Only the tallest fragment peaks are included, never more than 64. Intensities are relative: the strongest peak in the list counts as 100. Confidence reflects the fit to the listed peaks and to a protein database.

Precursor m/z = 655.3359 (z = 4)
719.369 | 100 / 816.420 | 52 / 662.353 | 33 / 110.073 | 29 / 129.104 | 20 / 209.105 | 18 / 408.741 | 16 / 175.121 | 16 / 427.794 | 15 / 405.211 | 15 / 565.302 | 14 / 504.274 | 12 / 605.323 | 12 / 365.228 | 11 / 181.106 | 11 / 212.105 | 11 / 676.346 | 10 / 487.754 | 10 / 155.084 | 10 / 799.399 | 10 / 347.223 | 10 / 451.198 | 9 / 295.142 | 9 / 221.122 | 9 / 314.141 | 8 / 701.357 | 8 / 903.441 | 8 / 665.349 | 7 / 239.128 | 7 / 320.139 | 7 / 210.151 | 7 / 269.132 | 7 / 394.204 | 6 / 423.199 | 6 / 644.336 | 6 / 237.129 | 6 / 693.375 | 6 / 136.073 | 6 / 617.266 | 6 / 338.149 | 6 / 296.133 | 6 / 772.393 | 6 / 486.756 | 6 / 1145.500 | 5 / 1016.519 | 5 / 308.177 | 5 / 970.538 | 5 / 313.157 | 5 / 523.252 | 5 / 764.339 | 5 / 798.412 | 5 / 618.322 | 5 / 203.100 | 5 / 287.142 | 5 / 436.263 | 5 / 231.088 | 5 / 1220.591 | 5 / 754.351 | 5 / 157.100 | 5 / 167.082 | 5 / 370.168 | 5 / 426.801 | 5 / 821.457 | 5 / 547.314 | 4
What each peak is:
* 175.12 = y1
* 405.21 = y3
* 504.27 = y4
* 605.32 = y5
* 662.35 = y6
* 719.37 = y7
* 816.42 = y8
* 903.44 = y9
* 1016.52 = y10
* 365.23 = b3
* 436.26 = b4
* 565.30 = b5
* 693.38 = b6
* 821.46 = b7
* 772.39 = b22+++
* 644.34 = y6-H2O
* 701.36 = y7-H2O
* 798.41 = y8-H2O
* 799.40 = y8-NH3
* 665.35 = y13-H2O++
* 347.22 = b3-H2O
* 676.35 = b6-NH3
* 181.11 = internal HA-CO
* 203.10 = internal TT
* 209.11 = internal HA
* 110.07 = Imm-H
Top hit: KVHAEQKPSEHTTELSPGGTVTER
Reliability: confident
Modified residues: none
Monoisotopic mass: 2617.3096 Da
Mass error: +1.9 ppm
Explained intensity: 61%
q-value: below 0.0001
From protein: Histidinol dehydrogenase (hisD, Q8NNT5)
Protein's organism: Corynebacterium glutamicum

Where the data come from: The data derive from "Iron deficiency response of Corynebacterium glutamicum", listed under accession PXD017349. The analysed material came from Corynebacterium glutamicum ATCC 13032. Sample conditions: strain: ATCC 13032; genotype: wild type; material: cells; medium: glucose minimal medium; time: late exponential phase; treatment: regular iron; dose: 36 µM iron. Proteolysis was carried out with trypsin. The data come from TripleTOF 6600.